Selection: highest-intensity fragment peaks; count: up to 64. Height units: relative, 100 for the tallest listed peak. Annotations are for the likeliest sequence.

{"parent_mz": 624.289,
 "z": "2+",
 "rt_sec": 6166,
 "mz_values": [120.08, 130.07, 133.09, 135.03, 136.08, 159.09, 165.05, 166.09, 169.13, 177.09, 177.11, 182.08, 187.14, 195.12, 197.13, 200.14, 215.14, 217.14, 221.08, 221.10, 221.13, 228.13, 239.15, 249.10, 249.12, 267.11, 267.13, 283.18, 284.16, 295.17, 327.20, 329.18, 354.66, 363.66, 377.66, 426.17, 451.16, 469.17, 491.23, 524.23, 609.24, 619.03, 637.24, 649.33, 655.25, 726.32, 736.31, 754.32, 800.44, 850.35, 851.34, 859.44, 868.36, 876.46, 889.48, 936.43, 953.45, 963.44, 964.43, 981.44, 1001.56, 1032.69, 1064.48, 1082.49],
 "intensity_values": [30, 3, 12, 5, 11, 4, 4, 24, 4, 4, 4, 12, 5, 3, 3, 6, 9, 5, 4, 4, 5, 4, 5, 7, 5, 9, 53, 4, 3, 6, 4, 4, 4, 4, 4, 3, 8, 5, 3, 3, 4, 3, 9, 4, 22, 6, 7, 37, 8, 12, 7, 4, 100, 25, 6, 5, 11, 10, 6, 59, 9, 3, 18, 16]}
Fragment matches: {"120.08": "immonium F", "159.09": "immonium W", "166.09": "y(1)", "187.14": "int. IT-CO", "197.13": "int. IT-H2O", "200.14": "int. NI-CO", "215.14": "int. IT", "228.13": "int. NI", "249.10": "b(2)-H2O", "249.12": "y(2)-H2O", "267.11": "b(2)", "267.13": "y(2)", "327.20": "int. VNI", "329.18": "int. NIT", "377.66": "b(6)^2+", "426.17": "b(7)-NH3^2+", "451.16": "b(4)-H2O", "469.17": "b(4)", "491.23": "b(8)^2+", "637.24": "b(5)-H2O", "655.25": "b(5)", "726.32": "a(6)", "736.31": "b(6)-H2O", "754.32": "b(6)", "850.35": "b(7)-H2O", "868.36": "b(7)", "953.45": "a(8)", "963.44": "b(8)-H2O", "981.44": "b(8)", "1064.48": "b(9)-H2O", "1082.49": "b(9)"}
What it could be:
1) EHSDWVNITF: confident
Monoisotopic mass: 1246.5619 Da
Matched intensity: 72%
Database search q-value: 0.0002
Protein match: Interleukin-10 receptor subunit beta (IL10RB, Q08334)
Organism: Homo sapiens
Order not shown by the fragments: E1-H2, S3-D4

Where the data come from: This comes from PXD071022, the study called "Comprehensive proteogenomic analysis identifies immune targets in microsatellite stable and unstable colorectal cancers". Biological source: Homo sapiens. No protease was used to prepare these peptides. Instrument used: Orbitrap Ascend.